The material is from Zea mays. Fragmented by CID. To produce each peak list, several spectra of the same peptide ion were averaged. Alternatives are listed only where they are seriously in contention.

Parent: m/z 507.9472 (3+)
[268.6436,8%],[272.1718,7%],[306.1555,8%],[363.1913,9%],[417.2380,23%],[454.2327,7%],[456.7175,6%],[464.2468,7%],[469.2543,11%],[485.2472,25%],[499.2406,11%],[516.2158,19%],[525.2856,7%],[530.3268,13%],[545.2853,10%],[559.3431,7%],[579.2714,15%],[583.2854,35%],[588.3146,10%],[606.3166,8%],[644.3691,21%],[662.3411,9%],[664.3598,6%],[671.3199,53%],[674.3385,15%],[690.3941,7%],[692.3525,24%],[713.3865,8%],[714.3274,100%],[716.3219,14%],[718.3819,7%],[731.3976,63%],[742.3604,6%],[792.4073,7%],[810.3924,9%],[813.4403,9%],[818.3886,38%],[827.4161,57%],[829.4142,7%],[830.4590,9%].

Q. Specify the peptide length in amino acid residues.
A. A total of 13 residues.

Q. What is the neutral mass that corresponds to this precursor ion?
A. It comes to 1520.820 Da, via (m/z − 1.00728) × 3.

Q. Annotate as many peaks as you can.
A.
363.1913 → b3
417.2380 → y3
530.3268 → y4
579.2714 → b5
644.3691 → y5
664.3598 → a6
674.3385 → b12++
692.3525 → b6
713.3865 → y6-H2O
731.3976 → y6
813.4403 → y7-NH3
830.4590 → y7

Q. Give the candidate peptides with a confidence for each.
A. {"SKFESLVSNLIER": 0.99}

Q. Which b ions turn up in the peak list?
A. b3, b5, b6 and b12.

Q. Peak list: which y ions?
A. y3, y4, y5, y6 and y7.

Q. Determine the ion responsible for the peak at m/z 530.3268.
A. m/z 530.3268 = y4; the last 4 residues (LIER), charge 1+.